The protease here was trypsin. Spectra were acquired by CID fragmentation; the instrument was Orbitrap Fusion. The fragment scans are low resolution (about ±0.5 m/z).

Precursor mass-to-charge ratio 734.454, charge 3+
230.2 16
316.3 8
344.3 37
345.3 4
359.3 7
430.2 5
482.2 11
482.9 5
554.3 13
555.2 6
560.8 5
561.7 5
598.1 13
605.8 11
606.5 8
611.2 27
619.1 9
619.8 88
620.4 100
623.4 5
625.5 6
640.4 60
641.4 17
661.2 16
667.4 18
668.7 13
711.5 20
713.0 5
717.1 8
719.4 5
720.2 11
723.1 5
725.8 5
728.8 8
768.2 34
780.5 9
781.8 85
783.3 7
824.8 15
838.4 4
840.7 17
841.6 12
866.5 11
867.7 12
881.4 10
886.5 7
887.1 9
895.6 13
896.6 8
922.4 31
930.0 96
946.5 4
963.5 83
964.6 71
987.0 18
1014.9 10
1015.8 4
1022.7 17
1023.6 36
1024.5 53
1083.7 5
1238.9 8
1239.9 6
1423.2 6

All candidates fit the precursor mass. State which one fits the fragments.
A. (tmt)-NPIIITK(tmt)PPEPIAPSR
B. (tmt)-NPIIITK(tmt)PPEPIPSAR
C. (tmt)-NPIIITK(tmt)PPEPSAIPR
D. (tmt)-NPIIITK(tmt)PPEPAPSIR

Pick A, (tmt)-NPIIITK(tmt)PPEPIAPSR. b and y ions matched to peaks: 23 for A, 21 for B, 19 for C and 19 for D.

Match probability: 99%
Matched peaks:
a1+	316.3
b1+	344.3
y3+	359.3
y4+	430.2
y9++	482.2
b3+	554.3
b3+ M+1	555.2
b7++ or y15+++	619.8
y6-NH3+	623.4
y6+	640.4
y6+ M+1	641.4
y10++	661.2
b4+	667.4
y11++	711.5
b9++	717.1
y12++	768.2
b5+	780.5
b10++	781.8
y13++	824.8
y8+	866.5
b6+ or y14++	881.4
b12++	886.5
b13++	922.4
y15++	930.0
y9-NH3+	946.5
y9+	963.5
b7+	1238.9
b7+ M+1	1239.9